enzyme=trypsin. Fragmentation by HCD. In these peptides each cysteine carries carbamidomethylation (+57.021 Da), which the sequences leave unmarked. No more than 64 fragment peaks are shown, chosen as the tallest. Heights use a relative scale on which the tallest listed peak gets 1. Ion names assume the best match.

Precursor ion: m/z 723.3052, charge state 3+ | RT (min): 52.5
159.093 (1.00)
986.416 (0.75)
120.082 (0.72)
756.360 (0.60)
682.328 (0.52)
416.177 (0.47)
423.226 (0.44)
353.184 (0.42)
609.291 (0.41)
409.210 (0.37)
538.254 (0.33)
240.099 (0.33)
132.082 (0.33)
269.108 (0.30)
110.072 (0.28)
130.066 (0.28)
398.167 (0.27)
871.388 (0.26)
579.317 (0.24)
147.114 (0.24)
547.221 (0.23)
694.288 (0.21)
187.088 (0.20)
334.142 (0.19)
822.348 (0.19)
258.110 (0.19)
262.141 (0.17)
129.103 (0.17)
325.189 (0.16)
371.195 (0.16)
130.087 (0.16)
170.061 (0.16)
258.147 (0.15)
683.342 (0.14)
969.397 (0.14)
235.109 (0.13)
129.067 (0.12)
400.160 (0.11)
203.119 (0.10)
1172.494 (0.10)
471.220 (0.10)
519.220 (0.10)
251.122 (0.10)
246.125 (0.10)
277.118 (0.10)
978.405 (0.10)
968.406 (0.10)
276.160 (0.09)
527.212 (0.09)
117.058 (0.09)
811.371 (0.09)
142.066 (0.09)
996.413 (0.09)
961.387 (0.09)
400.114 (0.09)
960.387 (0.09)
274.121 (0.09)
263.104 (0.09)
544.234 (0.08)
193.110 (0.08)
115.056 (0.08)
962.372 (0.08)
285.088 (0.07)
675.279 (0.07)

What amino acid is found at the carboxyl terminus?
Lysine, K.

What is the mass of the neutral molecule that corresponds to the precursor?
The m/z less the proton mass (1.00728), all multiplied by 3, is 2166.894 Da.

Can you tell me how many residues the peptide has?
Peptide length = 17 residues.

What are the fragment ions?
ion	m/z
imm(H)	110.072
imm(F)	120.082
y1-H2O+	129.103
y1-NH3+	130.087
y1+	147.114
imm(W)	159.093
int DF-CO	235.109
int SW-CO	246.125
a2+	251.122
y2-H2O+	258.147
int DF	263.104
int MH	269.108
int SW	274.121
y2+	276.160
int FE	277.118
int DFA	334.142
b3-H2O+	398.167
b3+	416.177
y3+	423.226
a4+	519.220
y4+	538.254
int HMFQ	544.234
b4+	547.221
y5+	609.291
b5+	694.288
y6+	756.360
b6+	822.348
y7+	871.388
y8-H2O+	968.406
y8-NH3+	969.397
b8-H2O+	978.405
y8+	986.416
b8+	996.413
y9+	1172.494

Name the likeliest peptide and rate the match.
FMHMFQSSWN[Deamidated]DFADFEK
Conf.: 99%

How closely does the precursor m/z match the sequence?
The calculated m/z comes out at 723.3011, for an error of +5.6 ppm.

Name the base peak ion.
m/z 159.093 is assigned as imm(W), that is, the immonium ion of tryptophan.

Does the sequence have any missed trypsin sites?
No missed cleavages.